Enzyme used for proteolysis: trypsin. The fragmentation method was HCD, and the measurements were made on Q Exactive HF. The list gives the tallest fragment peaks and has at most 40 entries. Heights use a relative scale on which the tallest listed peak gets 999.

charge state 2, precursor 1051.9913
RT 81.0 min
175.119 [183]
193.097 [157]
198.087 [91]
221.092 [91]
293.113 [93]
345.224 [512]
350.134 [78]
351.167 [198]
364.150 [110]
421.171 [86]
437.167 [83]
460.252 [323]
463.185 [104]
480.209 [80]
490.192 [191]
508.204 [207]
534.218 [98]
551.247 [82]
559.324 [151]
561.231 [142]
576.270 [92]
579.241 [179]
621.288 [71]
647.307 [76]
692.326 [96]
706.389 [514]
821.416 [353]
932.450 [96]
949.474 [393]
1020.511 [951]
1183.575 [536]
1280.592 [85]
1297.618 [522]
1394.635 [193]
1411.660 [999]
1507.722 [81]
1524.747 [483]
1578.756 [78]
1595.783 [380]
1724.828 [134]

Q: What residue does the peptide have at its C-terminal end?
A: Arginine (R).

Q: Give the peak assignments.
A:
- y1, 175.119
- internal-GY-CO, 193.097
- b3-H2O, 198.087
- internal-GY, 221.092
- internal-YE, 293.113
- y3, 345.224
- internal-GYE, 350.134
- internal-YEA, 364.150
- internal-GYEA, 421.171
- internal-SGYE, 437.167
- y4, 460.252
- a5, 480.209
- b5-H2O, 490.192
- b5, 508.204
- a6, 551.247
- y5, 559.324
- b6-H2O, 561.231
- b6, 579.241
- b7, 692.326
- y6, 706.389
- y7, 821.416
- y8-NH3, 932.450
- y8, 949.474
- y9, 1020.511
- y10, 1183.575
- y11-NH3, 1280.592
- y11, 1297.618
- y12-NH3, 1394.635
- y12, 1411.660
- y13-NH3, 1507.722
- y13, 1524.747
- y14-NH3, 1578.756
- y14, 1595.783
- y15, 1724.828

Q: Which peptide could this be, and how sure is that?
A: ASGYEALNNYAQDFVDAVR (99%)

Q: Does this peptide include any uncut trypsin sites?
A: No, none.

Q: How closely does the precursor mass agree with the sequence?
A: A theoretical m/z of 1051.9925 puts the error at -1.2 ppm.